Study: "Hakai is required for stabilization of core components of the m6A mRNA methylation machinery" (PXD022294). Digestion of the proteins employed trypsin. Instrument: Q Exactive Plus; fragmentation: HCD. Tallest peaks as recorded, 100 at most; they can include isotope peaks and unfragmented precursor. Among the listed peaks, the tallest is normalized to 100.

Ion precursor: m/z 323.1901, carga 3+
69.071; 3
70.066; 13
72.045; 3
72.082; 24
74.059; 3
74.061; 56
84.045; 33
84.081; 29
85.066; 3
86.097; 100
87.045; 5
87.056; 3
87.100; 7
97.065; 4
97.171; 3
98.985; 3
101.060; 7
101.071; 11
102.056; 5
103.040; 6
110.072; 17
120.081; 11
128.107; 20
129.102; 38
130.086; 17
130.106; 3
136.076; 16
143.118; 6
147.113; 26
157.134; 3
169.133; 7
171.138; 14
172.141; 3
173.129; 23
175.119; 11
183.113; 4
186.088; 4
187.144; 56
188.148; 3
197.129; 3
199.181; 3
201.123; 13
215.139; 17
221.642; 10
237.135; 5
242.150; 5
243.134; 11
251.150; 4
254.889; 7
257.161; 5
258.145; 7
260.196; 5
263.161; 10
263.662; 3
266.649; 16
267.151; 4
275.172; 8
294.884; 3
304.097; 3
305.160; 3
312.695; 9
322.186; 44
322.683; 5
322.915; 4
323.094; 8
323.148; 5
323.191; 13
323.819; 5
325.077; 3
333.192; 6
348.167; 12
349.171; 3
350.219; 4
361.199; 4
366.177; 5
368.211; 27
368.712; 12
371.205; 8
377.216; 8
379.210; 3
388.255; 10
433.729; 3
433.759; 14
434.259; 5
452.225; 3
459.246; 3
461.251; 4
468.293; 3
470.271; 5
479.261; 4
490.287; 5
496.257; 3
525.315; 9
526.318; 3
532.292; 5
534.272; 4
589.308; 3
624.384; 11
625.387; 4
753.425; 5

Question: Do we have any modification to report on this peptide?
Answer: Nope.

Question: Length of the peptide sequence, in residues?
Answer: Residues: 8.

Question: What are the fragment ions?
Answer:
147.113	y(1)+ +K
74.061	y(1)++
275.172	y(2)+ +Q
388.255	y(3)+ +I
525.315	y(4)+ +H
263.161	y(4)++
624.384	y(5)+ +V
312.695	y(5)++
753.425	y(6)+ +E
377.216	y(6)++
433.759	y(7)++ +L
215.139	b(2)+ +TL
129.102	y(1)-H2O+
130.086	y(1)-NH3+
257.161	y(2)-H2O+
258.145	y(2)-NH3+
368.211	y(6)-H2O++
197.129	b(2)-H2O+
187.144	a(2)+
323.191	precursor+++
237.135	VH internal
242.150	IQ internal
243.134	LE internal
251.150	HI internal
348.167	EVH-H2O internal
350.219	VHI internal
366.177	EVH internal
379.210	HIQ internal
479.261	LEVH internal
72.082	imm. V
84.045	imm. E-H2O
84.081	imm. K-NH3
86.097	imm. L/I
101.071	imm. Q
102.056	imm. E
110.072	imm. H
87.100	imm. L/I iso1
130.106	y(1)-H2O+ iso1
188.148	a(2)+ iso1
263.662	y(4)++ iso1
349.171	EVH-H2O internal iso1
368.712	y(6)-H2O++ iso1
434.259	y(7)++ iso1
526.318	y(4)+ iso1
625.387	y(5)+ iso1

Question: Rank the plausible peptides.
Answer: TLEVHIQK 0.99

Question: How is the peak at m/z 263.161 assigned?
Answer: Ion: y(4)++. m/z: 263.161. Corresponds to the last 4 residues (HIQK), charge 2+.

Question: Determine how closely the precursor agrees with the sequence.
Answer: The theoretical m/z is 323.1906, which gives an error of -1.4 ppm.